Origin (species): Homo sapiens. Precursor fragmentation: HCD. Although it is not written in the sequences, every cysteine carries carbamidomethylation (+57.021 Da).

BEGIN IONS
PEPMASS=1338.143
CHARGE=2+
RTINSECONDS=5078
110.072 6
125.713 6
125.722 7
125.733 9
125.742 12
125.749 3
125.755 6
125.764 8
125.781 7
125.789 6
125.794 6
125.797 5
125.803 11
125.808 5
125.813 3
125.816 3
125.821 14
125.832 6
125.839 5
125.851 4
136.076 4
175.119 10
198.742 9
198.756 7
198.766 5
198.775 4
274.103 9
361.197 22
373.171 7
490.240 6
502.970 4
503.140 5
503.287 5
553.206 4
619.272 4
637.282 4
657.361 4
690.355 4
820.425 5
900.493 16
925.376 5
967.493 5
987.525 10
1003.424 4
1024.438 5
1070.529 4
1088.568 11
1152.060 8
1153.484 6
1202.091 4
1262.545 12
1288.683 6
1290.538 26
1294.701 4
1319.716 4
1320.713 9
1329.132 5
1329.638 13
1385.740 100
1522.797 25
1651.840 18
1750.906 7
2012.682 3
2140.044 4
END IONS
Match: SGEVYTCQVEHPSLTSPLTVEWR (prob. 99%)
Molecular formula: C117H179N31O39S | Matched intensity: 64% | Measured neutral mass: 2674.271 Da | Residues whose order the peaks leave open: S1-E3, C7-Q8, S13-L14, P17-L18, T19-V20
Peaks accounted for: 175.119 is y1; 361.197 is y2; 490.240 is y3; 690.355 is y5; 900.493 is y7; 987.525 is y8; 1088.568 is y9; 1288.683 is y11; 1385.740 is y12; 1522.797 is y13; 1651.840 is y14; 1750.906 is y15; 2140.044 is y18; 1070.529 is y18^2; 1152.060 is y19^2; 274.103 is b3; 373.171 is b4; 637.282 is b6; 925.376 is b8; 1024.438 is b9; 1153.484 is b10; 1290.538 is b11; 619.272 is b6-H2O; 1262.545 is a11; 1329.132 is parent-H2O^2; 1329.638 is parent-NH3^2; 553.206 is internal YTCQ; 110.072 is Imm-H; 136.076 is Imm-Y